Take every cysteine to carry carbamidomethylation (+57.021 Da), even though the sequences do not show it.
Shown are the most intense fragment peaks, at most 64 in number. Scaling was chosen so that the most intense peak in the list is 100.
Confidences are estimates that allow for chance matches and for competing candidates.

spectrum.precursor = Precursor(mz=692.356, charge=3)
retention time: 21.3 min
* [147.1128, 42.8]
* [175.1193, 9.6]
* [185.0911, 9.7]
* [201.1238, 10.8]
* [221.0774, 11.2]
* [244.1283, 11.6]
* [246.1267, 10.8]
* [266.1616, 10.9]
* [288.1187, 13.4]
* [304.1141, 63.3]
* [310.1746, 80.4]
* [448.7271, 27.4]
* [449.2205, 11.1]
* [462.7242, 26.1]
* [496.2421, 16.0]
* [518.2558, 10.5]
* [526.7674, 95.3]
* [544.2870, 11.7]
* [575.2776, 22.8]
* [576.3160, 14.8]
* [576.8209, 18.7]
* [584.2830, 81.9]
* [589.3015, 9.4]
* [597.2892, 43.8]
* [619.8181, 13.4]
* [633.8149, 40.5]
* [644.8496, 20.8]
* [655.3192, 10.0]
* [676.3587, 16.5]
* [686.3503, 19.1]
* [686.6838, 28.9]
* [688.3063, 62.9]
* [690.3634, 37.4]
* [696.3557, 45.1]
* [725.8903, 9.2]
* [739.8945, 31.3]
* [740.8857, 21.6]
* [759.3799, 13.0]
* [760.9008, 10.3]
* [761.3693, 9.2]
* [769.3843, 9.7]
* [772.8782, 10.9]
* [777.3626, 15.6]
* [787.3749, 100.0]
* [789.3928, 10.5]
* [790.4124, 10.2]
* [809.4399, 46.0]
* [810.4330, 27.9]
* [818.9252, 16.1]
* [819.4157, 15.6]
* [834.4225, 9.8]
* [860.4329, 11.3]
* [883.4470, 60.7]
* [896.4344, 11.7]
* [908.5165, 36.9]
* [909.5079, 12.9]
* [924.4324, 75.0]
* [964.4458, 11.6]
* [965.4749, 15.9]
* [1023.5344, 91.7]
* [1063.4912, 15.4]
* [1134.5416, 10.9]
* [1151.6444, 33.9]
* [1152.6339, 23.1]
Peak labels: y1 147.1128, VT internal 201.1238, KD internal 244.1283, a2 246.1267, HK internal 266.1616, TGE internal 288.1187, y2 310.1746, b7++ 462.7242, y4 496.2421, b8-NH3++ 518.2558, b8++ 526.7674, b9-H2O++ 575.2776, y10++ 576.3160, y10++ isotope 576.8209, b9++ 584.2830, y5 597.2892, b10++ 633.8149, y11++ 644.8496, prec-H2O+++ 686.3503, prec-NH3+++ 686.6838, b5 688.3063, b11++ 690.3634, y6 696.3557, b12++ 739.8945, a6 759.3799, b6 787.3749, b13++ 790.4124, y7 809.4399, b14++ 818.9252, b15++ 883.4470, a7 896.4344, y8 908.5165, b7 924.4324, y9 1023.5344, y10 1151.6444
Proposed sequence: CLREEVHKDVLVTGEYK (prob. 0.99)
Backbone bonds with an ion: 12 of 16
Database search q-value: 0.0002
Order not shown by the fragments: C1-E5

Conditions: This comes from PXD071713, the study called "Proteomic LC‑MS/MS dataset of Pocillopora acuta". organism=Pocillopora acuta. Sample details: material: whole larvae (pool of 10); time: stage 4 settler. The protease here was trypsin. Fragmentation by HCD; spectra measured on Q Exactive HF.